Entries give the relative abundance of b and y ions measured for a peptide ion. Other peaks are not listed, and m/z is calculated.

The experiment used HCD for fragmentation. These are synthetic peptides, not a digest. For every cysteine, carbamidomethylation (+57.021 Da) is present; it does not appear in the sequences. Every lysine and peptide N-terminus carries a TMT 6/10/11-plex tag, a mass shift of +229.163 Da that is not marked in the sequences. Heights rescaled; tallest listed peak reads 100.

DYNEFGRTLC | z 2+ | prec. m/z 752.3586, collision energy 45
179.048 | 84 "y1";
292.133 | 16 "y2";
345.197 | 100 "b1";
508.260 | 25 "b2";
549.281 | 2 "y4";
556.272 | 5 "b7²⁺";
606.303 | 4 "y5";
622.303 | 35 "b3";
751.346 | 33 "b4";
753.371 | 7 "y6";
882.414 | 1 "y7";
898.414 | 7 "b5";
955.436 | 6 "b6";
996.457 | 2 "y8";
1159.520 | 8 "y9"

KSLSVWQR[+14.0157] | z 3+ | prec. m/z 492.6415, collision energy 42
189.135 | 83 "y1";
294.218 | 10 "b1²⁺";
317.193 | 7 "y2";
337.734 | 21 "b2²⁺";
394.276 | 26 "b3²⁺";
437.792 | 100 "b4²⁺";
487.326 | 46 "b5²⁺";
503.272 | 16 "y3";
580.366 | 11 "b6²⁺";
587.428 | 5 "b1";
602.341 | 9 "y4";
644.395 | 7 "b7²⁺";
674.460 | 2 "b2";
689.373 | 18 "y5";
787.544 | 5 "b3";
802.457 | 6 "y6";
874.576 | 9 "b4";
889.489 | 20 "y7";
973.645 | 7 "b5"

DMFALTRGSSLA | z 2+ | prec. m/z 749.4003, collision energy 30
203.139 | 11 "y2";
345.197 | 100 "b1";
476.238 | 34 "b2";
532.792 | 45 "b7²⁺";
561.302 | 5 "b8²⁺";
590.326 | 7 "y6";
604.818 | 10 "b9²⁺";
623.306 | 24 "b3";
648.334 | 30 "b10²⁺";
691.373 | 39 "y7";
694.343 | 45 "b4";
704.876 | 58 "b11²⁺";
804.457 | 13 "y8";
807.427 | 40 "b5";
875.495 | 26 "y9";
908.475 | 18 "b6";
1022.563 | 34 "y10";
1153.603 | 40 "y11"

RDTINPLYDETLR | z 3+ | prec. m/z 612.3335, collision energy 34
175.119 | 63 "y1";
193.639 | 7 "b1²⁺";
251.153 | 41 "b2²⁺";
288.203 | 7 "y2";
301.677 | 26 "b3²⁺";
358.219 | 10 "b4²⁺";
386.271 | 4 "b1";
389.251 | 22 "y3";
415.240 | 99 "b5²⁺";
463.766 | 86 "b6²⁺";
503.764 | 6 "y8²⁺";
518.293 | 67 "y4";
520.309 | 30 "b7²⁺";
601.840 | 8 "b8²⁺";
602.346 | 15 "b3";
633.320 | 36 "y5";
659.354 | 37 "b9²⁺";
715.430 | 12 "b4";
723.875 | 10 "b10²⁺";
796.384 | 100 "y6";
829.473 | 54 "b5";
909.468 | 36 "y7";
1006.520 | 54 "y8";
1039.610 | 6 "b7";
1120.563 | 11 "y9"

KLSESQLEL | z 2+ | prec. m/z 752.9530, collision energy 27
261.145 | 1 "y2";
374.229 | 2 "y3";
458.797 | 6 "b4²⁺";
502.313 | 3 "b5²⁺";
566.342 | 31 "b6²⁺";
587.428 | 2 "b1";
622.884 | 53 "b7²⁺";
687.406 | 100 "b8²⁺";
700.512 | 1 "b2";
916.587 | 2 "b4";
1003.619 | 2 "b5";
1131.677 | 3 "b6";
1244.761 | 2 "b7"

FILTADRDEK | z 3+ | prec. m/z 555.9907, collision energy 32
376.276 | 31 "y1";
377.239 | 21 "b1";
388.727 | 100 "y4²⁺";
446.240 | 2 "y5²⁺";
481.759 | 5 "y6²⁺";
490.323 | 30 "b2";
505.318 | 32 "y2";
523.813 | 14 "b7²⁺";
532.283 | 7 "y7²⁺";
581.327 | 27 "b8²⁺";
588.825 | 16 "y8²⁺";
603.407 | 26 "b3";
620.345 | 35 "y3";
645.367 | 27 "y9²⁺";
704.454 | 21 "b4";
775.492 | 8 "b5";
890.518 | 38 "b6"

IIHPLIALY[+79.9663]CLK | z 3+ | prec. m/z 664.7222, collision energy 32
297.202 | 23 "b3²⁺";
343.254 | 5 "b1";
345.729 | 25 "b4²⁺";
376.276 | 47 "y1";
402.271 | 100 "b5²⁺";
446.714 | 3 "y4²⁺";
456.338 | 17 "b2";
458.813 | 79 "b6²⁺";
489.360 | 27 "y2";
494.331 | 93 "b7²⁺";
503.256 | 22 "y5²⁺";
538.774 | 12 "y6²⁺";
550.873 | 12 "b8²⁺";
593.397 | 79 "b3";
595.316 | 5 "y7²⁺";
649.390 | 45 "y3";
672.388 | 18 "b9²⁺";
690.450 | 2 "b4";
700.385 | 12 "y9²⁺";
752.403 | 4 "b10²⁺";
803.534 | 12 "b5";
892.420 | 49 "y4";
916.618 | 11 "b6";
987.655 | 7 "b7";
1005.504 | 35 "y5";
1076.541 | 49 "y6";
1189.625 | 13 "y7";
1302.709 | 1 "y8"

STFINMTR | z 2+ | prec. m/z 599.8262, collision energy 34
175.119 | 100 "y1";
276.167 | 11 "y2";
317.202 | 29 "b1";
407.207 | 16 "y3";
418.250 | 21 "b2";
521.250 | 11 "y4";
565.318 | 68 "b3";
634.334 | 9 "y5";
678.402 | 44 "b4";
781.403 | 11 "y6";
792.445 | 61 "b5";
882.450 | 17 "y7";
923.486 | 21 "b6";
1024.533 | 17 "b7"

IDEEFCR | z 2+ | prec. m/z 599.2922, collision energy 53
175.119 | 60 "y1";
335.150 | 12 "y2";
343.254 | 22 "b1";
458.281 | 100 "b2";
482.218 | 15 "y3";
587.324 | 42 "b3";
611.261 | 6 "y4";
716.366 | 16 "b4";
740.303 | 9 "y5";
855.330 | 3 "y6"

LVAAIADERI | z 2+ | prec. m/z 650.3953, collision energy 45
132.102 | 4 "y1";
288.203 | 38 "y2";
343.254 | 100 "b1";
417.246 | 94 "y3";
442.323 | 48 "b2";
513.360 | 54 "b3";
532.273 | 2 "y4";
584.397 | 64 "b4";
603.310 | 4 "y5";
697.481 | 14 "b5";
716.394 | 1 "y6";
768.518 | 4 "b6";
787.431 | 2 "y7";
858.468 | 4 "y8";
883.545 | 11 "b7";
957.536 | 7 "y9";
1012.588 | 2 "b8"

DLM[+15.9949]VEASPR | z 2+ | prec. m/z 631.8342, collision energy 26
175.119 | 13 "y1";
272.172 | 11 "y2";
345.197 | 33 "b1";
359.204 | 7 "y3";
430.241 | 100 "y4";
458.281 | 17 "b2";
559.283 | 6 "y5";
605.317 | 11 "b3";
658.352 | 7 "y6";
704.385 | 8 "b4";
805.387 | 8 "y7";
833.428 | 62 "b5";
904.465 | 19 "b6";
918.471 | 16 "y8";
991.497 | 35 "b7";
1088.550 | 4 "b8"

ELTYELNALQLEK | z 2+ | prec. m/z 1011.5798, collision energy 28
359.213 | 53 "b1";
376.276 | 100 "y1";
472.297 | 57 "b2";
505.318 | 46 "y2";
573.345 | 53 "b3";
618.402 | 49 "y3";
736.408 | 33 "b4";
746.461 | 55 "y4";
859.545 | 39 "y5";
865.450 | 70 "b5";
930.582 | 28 "y6";
978.535 | 47 "b6";
1044.625 | 46 "y7";
1092.578 | 23 "b7";
1157.709 | 34 "y8";
1163.615 | 33 "b8";
1276.699 | 25 "b9";
1286.752 | 22 "y9";
1404.757 | 13 "b10";
1449.815 | 14 "y10";
1517.841 | 5 "b11";
1550.863 | 11 "y11";
1646.884 | 7 "b12";
1663.947 | 9 "y12"

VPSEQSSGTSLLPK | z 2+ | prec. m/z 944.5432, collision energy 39
329.239 | 50 "b1";
376.276 | 19 "y1";
473.328 | 100 "y2";
513.323 | 3 "b3";
586.413 | 11 "y3";
642.366 | 8 "b4";
699.497 | 3 "y4";
770.425 | 7 "b5";
786.529 | 3 "y5";
857.457 | 3 "b6";
1001.510 | 4 "b8";
1102.558 | 3 "b9";
1118.662 | 4 "y9";
1189.590 | 4 "b10";
1302.674 | 5 "b11";
1415.758 | 5 "b12";
1559.848 | 9 "y13"

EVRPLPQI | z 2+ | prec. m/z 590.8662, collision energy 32
132.102 | 2 "y1";
260.160 | 6 "y2";
356.221 | 7 "b4²⁺";
357.213 | 88 "y3";
412.763 | 38 "b5²⁺";
461.290 | 44 "b6²⁺";
470.297 | 4 "y4";
525.319 | 100 "b7²⁺";
567.350 | 6 "y5";
614.382 | 16 "b3";
711.435 | 3 "b4";
824.519 | 69 "b5";
1049.630 | 3 "b7"